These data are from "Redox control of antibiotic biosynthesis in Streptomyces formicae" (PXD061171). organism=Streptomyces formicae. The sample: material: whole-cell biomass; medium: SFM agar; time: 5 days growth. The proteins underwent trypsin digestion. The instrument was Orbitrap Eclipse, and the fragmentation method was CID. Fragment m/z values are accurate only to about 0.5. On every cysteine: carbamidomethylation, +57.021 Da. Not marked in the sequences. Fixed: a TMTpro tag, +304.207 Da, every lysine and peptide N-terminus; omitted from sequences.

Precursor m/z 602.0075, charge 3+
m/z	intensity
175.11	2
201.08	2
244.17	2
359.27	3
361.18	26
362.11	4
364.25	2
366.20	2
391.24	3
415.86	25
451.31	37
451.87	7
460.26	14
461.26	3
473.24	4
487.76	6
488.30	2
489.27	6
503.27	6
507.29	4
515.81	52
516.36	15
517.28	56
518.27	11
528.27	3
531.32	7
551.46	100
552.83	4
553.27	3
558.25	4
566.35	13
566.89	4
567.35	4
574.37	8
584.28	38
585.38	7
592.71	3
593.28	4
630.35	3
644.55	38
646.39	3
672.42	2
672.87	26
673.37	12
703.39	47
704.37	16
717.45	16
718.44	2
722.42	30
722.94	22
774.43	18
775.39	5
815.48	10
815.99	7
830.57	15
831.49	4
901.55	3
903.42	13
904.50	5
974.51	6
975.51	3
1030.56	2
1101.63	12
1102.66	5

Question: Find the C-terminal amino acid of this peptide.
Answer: Arginine, written R.

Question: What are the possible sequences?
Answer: LLDALAEAWGVWR - 0.99

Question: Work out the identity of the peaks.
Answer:
175.11: y_1
361.18: y_2
460.26: y_3
517.28: y_4
703.39: y_5
774.43: y_6
903.42: y_7
974.51: y_8
487.76: y_8(2+)
531.32: b_2
646.39: b_3
717.45: b_4
830.57: b_5
415.86: b_5(2+)
901.55: b_6
451.31: b_6(2+)
1030.56: b_7
515.81: b_7(2+)
1101.63: b_8
551.46: b_8(2+)
644.55: b_9(2+)
672.87: b_10(2+)
722.42: b_11(2+)
815.48: b_12(2+)
362.11: y_2 isotope
461.26: y_3 isotope
518.27: y_4 isotope
704.37: y_5 isotope
718.44: b_4 isotope
775.39: y_6 isotope
831.49: b_5 isotope
904.50: y_7 isotope
975.51: y_8 isotope
1102.66: b_8 isotope

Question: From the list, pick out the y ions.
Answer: y1, y2, y3, y4, y5, y6, y7 and y8.

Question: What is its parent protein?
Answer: Putative regulatory protein (KY5_4952, A0A291QDT2), residues 91 to 103.

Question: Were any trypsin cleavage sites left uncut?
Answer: None were missed.